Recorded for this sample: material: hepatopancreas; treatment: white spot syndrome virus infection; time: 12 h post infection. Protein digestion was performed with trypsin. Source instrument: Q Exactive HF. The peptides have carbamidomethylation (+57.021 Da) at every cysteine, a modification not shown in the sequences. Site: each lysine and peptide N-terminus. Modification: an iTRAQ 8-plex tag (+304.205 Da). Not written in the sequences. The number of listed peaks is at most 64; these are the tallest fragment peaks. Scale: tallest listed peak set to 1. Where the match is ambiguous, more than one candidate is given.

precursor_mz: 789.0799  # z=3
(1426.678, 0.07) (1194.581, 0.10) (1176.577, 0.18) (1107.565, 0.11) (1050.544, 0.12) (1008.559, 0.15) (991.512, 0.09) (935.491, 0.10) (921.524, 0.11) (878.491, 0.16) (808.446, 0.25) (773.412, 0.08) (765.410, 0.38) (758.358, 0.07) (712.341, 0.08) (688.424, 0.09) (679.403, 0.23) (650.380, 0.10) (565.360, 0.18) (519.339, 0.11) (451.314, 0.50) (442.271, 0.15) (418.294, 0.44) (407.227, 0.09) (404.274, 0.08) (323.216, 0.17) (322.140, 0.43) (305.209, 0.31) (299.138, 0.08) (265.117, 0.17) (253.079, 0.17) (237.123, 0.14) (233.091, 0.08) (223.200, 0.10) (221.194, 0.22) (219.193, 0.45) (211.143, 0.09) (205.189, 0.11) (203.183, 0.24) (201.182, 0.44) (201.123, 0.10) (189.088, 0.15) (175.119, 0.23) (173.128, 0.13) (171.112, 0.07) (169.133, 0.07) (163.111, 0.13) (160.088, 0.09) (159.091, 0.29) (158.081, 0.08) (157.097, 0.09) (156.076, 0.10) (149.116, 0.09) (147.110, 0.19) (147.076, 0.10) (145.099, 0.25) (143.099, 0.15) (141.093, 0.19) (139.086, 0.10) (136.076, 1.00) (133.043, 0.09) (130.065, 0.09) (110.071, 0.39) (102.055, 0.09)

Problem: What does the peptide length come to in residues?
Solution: 16 residues long.

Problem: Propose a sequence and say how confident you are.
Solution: LTMDLGDGSYSIENNK
Reliability: confident, 99%

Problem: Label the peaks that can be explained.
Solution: 451.314 is y1 | 565.360 is y2 | 679.403 is y3 | 808.446 is y4 | 921.524 is y5 | 1008.559 is y6 | 418.294 is b1 | 519.339 is b2 | 650.380 is b3 | 765.410 is b4 | 878.491 is b5 | 1050.544 is b7 | 1107.565 is b8 | 1194.581 is b9 | 1176.577 is b9-18 | 1426.678 is b11-18 | 102.055 is immonium E | 136.076 is immonium Y | 305.209 is whole tag

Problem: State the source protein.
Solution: Laminin subunit alpha (C7M84_002668, A0A423TQC0), residues 2567 to 2582.

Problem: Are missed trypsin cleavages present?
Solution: Count: 0.